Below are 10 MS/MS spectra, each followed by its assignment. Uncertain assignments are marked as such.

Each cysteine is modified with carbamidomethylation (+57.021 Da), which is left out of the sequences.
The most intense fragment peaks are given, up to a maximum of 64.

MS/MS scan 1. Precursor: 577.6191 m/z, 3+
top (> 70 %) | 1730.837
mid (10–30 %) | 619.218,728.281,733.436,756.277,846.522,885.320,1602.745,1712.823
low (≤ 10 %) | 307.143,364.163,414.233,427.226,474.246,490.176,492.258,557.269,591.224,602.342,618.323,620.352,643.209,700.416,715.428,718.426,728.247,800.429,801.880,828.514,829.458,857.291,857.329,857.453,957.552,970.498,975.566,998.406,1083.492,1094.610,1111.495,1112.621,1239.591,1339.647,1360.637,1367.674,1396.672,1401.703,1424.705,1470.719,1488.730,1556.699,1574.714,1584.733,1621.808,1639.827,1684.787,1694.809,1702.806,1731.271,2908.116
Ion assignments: nothing assigned
Peptide call: unknown

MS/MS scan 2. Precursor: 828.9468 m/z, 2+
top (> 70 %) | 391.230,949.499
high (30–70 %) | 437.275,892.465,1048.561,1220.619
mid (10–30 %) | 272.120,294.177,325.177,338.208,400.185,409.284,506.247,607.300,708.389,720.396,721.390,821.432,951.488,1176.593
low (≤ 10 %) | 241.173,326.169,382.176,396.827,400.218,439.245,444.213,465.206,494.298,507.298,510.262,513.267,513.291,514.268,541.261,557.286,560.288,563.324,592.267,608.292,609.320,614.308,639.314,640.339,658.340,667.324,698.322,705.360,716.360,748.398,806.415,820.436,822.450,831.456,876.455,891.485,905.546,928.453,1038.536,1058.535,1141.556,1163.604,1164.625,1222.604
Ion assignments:
y2 294.177
b3 338.208
y3 391.230
b4 437.275
b5 494.298
y5 607.300
b6 609.320
b7 708.389
y6 720.396
precursor-17^2+ 820.436
y7 821.432
y8 892.465
y9 949.499
y10 1048.561
y11 1163.604
y12 1220.619
Peptide call: [Glu->pyro-Glu]-EILVGDVGATITDPFK
Match probability: 0.75
Lower-ranked matches: nothing close

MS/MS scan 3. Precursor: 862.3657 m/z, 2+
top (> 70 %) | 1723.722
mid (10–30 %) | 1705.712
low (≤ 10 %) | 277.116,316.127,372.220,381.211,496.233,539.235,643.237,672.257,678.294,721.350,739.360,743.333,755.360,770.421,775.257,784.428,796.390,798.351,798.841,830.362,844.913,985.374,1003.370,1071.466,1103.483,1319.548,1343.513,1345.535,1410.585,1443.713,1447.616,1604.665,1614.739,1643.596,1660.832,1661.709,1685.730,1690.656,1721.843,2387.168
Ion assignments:
b2 277.116
b3-18 316.127
y3 381.211
y4 496.233
b6 643.237
y6 721.350
b9-18 985.374
b9 1003.370
y11 1319.548
b12 1343.513
y13 1447.616
precursor 1723.722
Peptide call: EFGASECISPQDFSK with a sodium ion in place of a proton (+21.982 Da); the site is not settled
Match probability: 0.40
Lower-ranked matches: nothing close

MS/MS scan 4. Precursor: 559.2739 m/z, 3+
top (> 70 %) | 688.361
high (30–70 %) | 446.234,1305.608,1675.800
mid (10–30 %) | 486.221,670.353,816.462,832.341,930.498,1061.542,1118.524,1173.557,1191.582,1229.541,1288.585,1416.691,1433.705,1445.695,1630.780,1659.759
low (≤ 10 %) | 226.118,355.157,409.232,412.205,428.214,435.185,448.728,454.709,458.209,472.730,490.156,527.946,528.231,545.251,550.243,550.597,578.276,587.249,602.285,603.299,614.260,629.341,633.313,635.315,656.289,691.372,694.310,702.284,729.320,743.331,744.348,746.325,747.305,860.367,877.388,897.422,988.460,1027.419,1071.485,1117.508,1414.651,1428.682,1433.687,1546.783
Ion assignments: nothing assigned
Peptide call: unassigned

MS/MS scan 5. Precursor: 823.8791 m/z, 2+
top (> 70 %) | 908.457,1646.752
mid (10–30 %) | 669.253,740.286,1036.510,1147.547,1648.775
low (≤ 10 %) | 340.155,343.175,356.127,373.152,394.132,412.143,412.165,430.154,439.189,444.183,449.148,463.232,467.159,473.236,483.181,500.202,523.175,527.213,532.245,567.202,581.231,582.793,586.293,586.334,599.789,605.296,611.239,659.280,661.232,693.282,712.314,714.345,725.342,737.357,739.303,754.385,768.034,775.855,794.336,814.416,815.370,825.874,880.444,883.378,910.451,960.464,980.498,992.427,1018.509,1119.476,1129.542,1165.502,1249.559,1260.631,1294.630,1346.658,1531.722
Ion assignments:
y3-18 343.175
b5-18 394.132
b5 412.143
b6 483.181
y13^2+ 582.793
y6 586.293
b7 611.239
y8-17 737.357
b9 739.303
y8 754.385
precursor-17^2+ 815.370
y10 908.457
y12-18 1018.509
y12 1036.510
y13-17 1147.547
y16-17 1346.658
y18 1531.722
precursor 1646.752
Peptide call: DGE[Dehydrated]AGAQGAPGPAGPAGER
Match probability: 0.30
Lower-ranked matches: D[Dehydrated]GEAGAQGAPGPAGPAGER (0.10)
These differ only in where the modification sits.

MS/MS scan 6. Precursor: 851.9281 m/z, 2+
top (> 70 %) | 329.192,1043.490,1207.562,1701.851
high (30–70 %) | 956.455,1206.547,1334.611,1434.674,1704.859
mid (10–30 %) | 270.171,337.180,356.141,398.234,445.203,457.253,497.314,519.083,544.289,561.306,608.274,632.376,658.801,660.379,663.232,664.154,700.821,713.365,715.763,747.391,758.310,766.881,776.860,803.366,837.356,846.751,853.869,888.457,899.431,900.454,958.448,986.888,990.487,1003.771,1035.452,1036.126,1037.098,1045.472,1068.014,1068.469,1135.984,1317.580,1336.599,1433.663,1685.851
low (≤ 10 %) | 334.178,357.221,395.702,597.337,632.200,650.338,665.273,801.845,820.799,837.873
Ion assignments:
y3 329.192
y4 457.253
b5 497.314
a6 632.376
y12-18^2+ 658.801
b6 660.379
y6 713.365
b7 747.391
y14^2+ 766.881
y8 899.431
y9 956.455
b10 990.487
y10 1043.490
y11 1206.547
y12-17 1317.580
y12 1334.611
y13 1433.663
Peptide call: VAVVQYSGQ[Deamidated]GQQQPGR
Match probability: 0.95
Lower-ranked matches: nothing close
Mods: deamidation on Q9; Matched intensity: 38%; Backbone bonds with an ion: 10 of 15; From protein: Collagen alpha-1(VI) chain (Col6a1, Q04857); Order not shown by the fragments: V1-A2, Q9-G10, P14-R16

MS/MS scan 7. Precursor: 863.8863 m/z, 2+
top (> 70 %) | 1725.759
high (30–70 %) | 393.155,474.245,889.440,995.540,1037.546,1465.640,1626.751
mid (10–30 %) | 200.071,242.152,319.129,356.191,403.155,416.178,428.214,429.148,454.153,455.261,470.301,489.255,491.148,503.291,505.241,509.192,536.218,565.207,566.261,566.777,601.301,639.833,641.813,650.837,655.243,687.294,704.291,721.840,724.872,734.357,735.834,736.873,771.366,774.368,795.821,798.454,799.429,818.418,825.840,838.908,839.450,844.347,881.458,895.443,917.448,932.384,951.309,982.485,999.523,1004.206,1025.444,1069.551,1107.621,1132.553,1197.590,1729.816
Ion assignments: nothing assigned
Peptide call: no reliable match

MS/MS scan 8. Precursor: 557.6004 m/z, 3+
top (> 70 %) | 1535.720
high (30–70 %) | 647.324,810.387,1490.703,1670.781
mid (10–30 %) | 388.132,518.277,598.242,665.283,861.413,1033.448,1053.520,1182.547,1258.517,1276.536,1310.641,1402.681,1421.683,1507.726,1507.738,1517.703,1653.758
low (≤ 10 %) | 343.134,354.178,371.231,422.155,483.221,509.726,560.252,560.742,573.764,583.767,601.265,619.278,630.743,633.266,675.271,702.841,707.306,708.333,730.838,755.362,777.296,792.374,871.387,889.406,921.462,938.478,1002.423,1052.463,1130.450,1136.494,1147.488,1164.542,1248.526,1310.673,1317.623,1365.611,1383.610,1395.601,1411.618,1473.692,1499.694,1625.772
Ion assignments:
b3-18 343.134
y3-18 371.231
internal EEE 388.132
internal YEE 422.155
y4 518.277
b5-17 601.265
b10-17^2+ 633.266
y5 647.324
y6-18 792.374
y6 810.387
b7 861.413
y7-17 921.462
y7 938.478
y8 1053.520
b9-17 1136.494
y9-18 1164.542
y9 1182.547
y10 1310.641
a11 1383.610
b11 1411.618
y11-17 1421.683
y12-17 1490.703
y12 1507.726
precursor 1670.781
Peptide call: YS[Dehydrated]QKEDKYEEEIK
Match probability: 0.85
Lower-ranked matches: nothing close
Mods: dehydration on S2; Matched intensity: 48%; Backbone bonds with an ion: 9 of 12; Order not shown by the fragments: S2-Q3, I12-K13

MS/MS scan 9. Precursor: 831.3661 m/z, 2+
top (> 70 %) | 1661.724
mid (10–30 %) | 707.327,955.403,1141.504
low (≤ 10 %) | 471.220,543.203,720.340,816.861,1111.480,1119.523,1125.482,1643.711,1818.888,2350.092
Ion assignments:
b4 543.203
y5 707.327
b8 955.403
y9 1119.523
precursor 1661.724
Peptide call: LYEDPSIDPFQCR, carrying a sodium ion in place of a proton (+21.982 Da) at an undetermined site
Match probability: 0.40
Lower-ranked matches: nothing close

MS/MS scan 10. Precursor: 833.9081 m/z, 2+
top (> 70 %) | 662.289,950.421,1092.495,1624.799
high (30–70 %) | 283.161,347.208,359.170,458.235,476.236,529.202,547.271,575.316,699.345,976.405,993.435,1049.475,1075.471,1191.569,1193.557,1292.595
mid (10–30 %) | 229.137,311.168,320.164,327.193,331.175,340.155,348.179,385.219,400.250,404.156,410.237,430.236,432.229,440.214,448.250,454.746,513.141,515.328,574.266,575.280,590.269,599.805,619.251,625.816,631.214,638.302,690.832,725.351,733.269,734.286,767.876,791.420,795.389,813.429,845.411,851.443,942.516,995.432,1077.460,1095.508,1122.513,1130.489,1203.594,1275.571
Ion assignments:
b5-18 458.235
y4 476.236
y5 547.271
b6 575.316
y11-17^2+ 638.302
y6 662.289
b13^2+ 725.351
y8-17 976.405
y8 993.435
y9-17 1075.471
y9 1092.495
b11 1191.569
y11-17 1275.571
y11 1292.595
Peptide call: VGAFTVVCK[Carbamyl]DAEEAK
Match probability: 0.90
Lower-ranked matches: nothing close
Mods: carbamylation on K9; Matched intensity: 36%; Backbone bonds with an ion: 7 of 14; From protein: Aspartate aminotransferase, mitochondrial (Got2, P05202); Order not shown by the fragments: V1-F4, T5-V6, C8-K9, A14-K15

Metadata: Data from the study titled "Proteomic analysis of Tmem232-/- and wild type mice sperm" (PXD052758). The sample was taken from Mus musculus. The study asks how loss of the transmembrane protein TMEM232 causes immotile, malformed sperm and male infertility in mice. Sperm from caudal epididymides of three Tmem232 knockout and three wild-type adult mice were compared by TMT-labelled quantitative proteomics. Enzymatic digestion was performed using trypsin. Analysis was carried out on timsTOF Pro. Fragment peaks have been charge-reduced to 1+ wherever their charge could be determined.